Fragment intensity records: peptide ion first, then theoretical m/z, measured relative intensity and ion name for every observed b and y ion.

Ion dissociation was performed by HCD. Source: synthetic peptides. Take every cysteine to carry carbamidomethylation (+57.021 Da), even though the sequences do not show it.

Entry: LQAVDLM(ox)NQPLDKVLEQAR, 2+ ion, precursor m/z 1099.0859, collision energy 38
1410.770:23 [y12]; 1296.727:12 [y11]; 1168.668:100 [y10]
1071.616:13 [y9]; 958.532:17 [y8]; 843.505:72 [y7]
715.410:18 [y6]; 640.366:8 [b6]; 616.341:25 [y5]
584.838:7 [y10²⁺]; 527.282:7 [b5]; 503.257:17 [y4]
374.215:24 [y3]; 313.187:56 [b3]; 246.156:7 [y2]
242.150:75 [b2]; 175.119:23 [y1]

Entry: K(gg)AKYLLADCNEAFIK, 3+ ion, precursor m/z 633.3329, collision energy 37
1180.567:5 [y10]; 1067.483:40 [y9]; 1017.573:10 [b8]
996.445:40 [y8]; 902.546:11 [b7]; 881.419:33 [y7]
831.509:34 [b6]; 721.388:34 [y6]; 718.425:100 [b5]
607.345:19 [y5]; 605.341:44 [b4]; 509.290:5 [b8²⁺]
478.302:36 [y4]; 442.277:12 [b3]; 407.265:32 [y3]
359.716:7 [b5²⁺]; 314.182:25 [b2]; 260.197:34 [y2]
147.113:50 [y1]

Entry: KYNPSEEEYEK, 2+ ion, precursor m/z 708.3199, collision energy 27
1287.538:52 [y10]; 1269.527:20 [b10]; 1140.484:13 [b9]
1124.474:62 [y9]; 1010.431:100 [y8]; 977.421:18 [b8]
913.379:10 [y7]; 848.378:8 [b7]; 826.346:5 [y6]
719.336:8 [b6]; 697.304:17 [y5]; 644.272:2 [y10²⁺]
635.267:2 [b10²⁺]; 590.293:2 [b5]; 568.261:17 [y4]
562.741:12 [y9²⁺]; 505.719:15 [y8²⁺]; 503.261:2 [b4]
489.214:3 [b8²⁺]; 439.219:30 [y3]; 406.208:55 [b3]
292.166:42 [b2]; 276.155:25 [y2]; 147.113:42 [y1]

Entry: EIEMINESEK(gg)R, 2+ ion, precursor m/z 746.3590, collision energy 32
1249.584:32 [y9]; 1120.542:37 [y8]; 989.501:53 [y7]
876.417:100 [y6]; 859.387:13 [b7]; 762.374:23 [y5]
633.331:29 [y4]; 616.301:6 [b5]; 546.299:6 [y3]
503.217:9 [b4]; 495.254:3 [y7²⁺]; 438.712:2 [y6²⁺]
417.257:13 [y2]; 372.177:34 [b3]; 243.134:19 [b2]
175.119:8 [y1]

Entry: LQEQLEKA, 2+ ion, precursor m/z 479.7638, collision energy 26
869.473:21 [b7]; 845.436:24 [y7]; 741.378:8 [b6]
717.378:100 [y6]; 612.335:5 [b5]; 588.335:13 [y5]
460.277:14 [y4]; 435.240:21 [b7²⁺]; 423.222:16 [y7²⁺]
371.193:23 [b3]; 347.193:15 [y3]; 242.150:71 [b2]
218.150:29 [y2]

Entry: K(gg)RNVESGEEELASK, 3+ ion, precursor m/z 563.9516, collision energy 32
1272.582:3 [b10]; 1143.539:1 [b9]; 1078.490:13 [y10]
1014.496:7 [b8]; 949.447:100 [y9]; 885.454:13 [b7]
862.415:61 [y8]; 828.432:16 [b6]; 805.394:28 [y7]
741.400:61 [b5]; 724.355:5 [y13²⁺]; 693.336:3 [b11²⁺]
676.351:75 [y6]; 636.794:8 [b10²⁺]; 612.358:58 [b4]
572.273:8 [b9²⁺]; 547.309:42 [y5]; 513.289:33 [b3]
507.752:10 [b8²⁺]; 475.227:8 [y9²⁺]; 443.230:11 [b7²⁺]
431.711:3 [y8²⁺]; 418.266:42 [y4]; 414.720:20 [b6²⁺]
403.201:3 [y7²⁺]; 399.246:7 [b2]; 371.204:48 [b5²⁺]
338.679:2 [y6²⁺]; 306.682:36 [b4²⁺]; 305.182:57 [y3]
257.148:5 [b3²⁺]; 234.145:47 [y2]; 147.113:15 [y1]

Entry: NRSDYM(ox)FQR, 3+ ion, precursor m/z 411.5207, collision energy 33
783.309:2 [b6]; 636.274:43 [b5]; 597.281:6 [y4]
473.210:100 [b4]; 450.246:53 [y3]; 358.183:1 [b3]
303.178:19 [y2]; 271.151:6 [b2]; 175.119:30 [y1]

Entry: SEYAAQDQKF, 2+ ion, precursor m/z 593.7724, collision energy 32
970.463:48 [y8]; 807.400:53 [y7]; 736.362:60 [y6]
665.325:17 [y5]; 537.267:24 [y4]; 522.219:3 [b5]
485.735:4 [y8²⁺]; 451.182:8 [b4]; 422.240:15 [y3]
380.145:35 [b3]; 333.166:1 [y5²⁺]; 294.181:29 [y2]
217.082:100 [b2]; 166.086:12 [y1]